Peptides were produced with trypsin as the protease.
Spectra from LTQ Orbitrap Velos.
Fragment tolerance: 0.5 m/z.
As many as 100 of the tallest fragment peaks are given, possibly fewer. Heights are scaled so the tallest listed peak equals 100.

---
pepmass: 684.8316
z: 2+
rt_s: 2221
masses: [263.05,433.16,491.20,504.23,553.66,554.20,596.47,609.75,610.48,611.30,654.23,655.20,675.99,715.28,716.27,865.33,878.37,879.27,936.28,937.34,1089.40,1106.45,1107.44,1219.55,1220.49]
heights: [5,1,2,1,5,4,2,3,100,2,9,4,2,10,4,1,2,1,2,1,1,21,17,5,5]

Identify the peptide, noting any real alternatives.
TPEYYPNAGLIM
Reliability: 0.99

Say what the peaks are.
1106.45 b10, 1107.44 b10 13C, 715.28 y7, 654.23 b5, 263.05 y2, 1219.55 b11, 716.27 y7 13C, 655.20 b5 13C, 675.99 precursor-18(2+), 491.20 b4, 936.28 b8, 865.33 b7, 433.16 y4, 504.23 y5, 1089.40 b10-17